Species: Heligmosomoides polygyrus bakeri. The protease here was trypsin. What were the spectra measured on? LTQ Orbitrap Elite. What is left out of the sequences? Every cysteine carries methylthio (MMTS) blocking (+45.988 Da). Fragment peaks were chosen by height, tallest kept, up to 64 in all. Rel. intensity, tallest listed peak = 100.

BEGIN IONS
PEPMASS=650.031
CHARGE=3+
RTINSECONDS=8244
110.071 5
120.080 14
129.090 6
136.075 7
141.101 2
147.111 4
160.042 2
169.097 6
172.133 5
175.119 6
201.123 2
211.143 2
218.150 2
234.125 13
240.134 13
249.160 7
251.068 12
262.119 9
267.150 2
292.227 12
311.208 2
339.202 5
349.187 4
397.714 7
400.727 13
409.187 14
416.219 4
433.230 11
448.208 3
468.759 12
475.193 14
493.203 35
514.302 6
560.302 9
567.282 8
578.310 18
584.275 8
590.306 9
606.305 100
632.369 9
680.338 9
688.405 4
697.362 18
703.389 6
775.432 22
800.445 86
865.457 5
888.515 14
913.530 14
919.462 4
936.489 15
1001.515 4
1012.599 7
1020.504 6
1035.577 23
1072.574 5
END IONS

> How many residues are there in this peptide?
20 residues long.

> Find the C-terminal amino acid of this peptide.
Arginine (R)

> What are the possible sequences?
QGANAAALPAAVLPLGNMIR (secure)

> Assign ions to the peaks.
mz,ion
800.445,y7
697.362,b8
936.489,b11
913.530,y8
400.727,y7^2+
240.134,PAA internal
680.338,b8-NH3
590.306,y5
584.275,b7
1012.599,y9
703.389,y6
175.119,y1
339.202,PAAV internal
865.457,b10
919.462,b11-NH3
267.150,y4^2+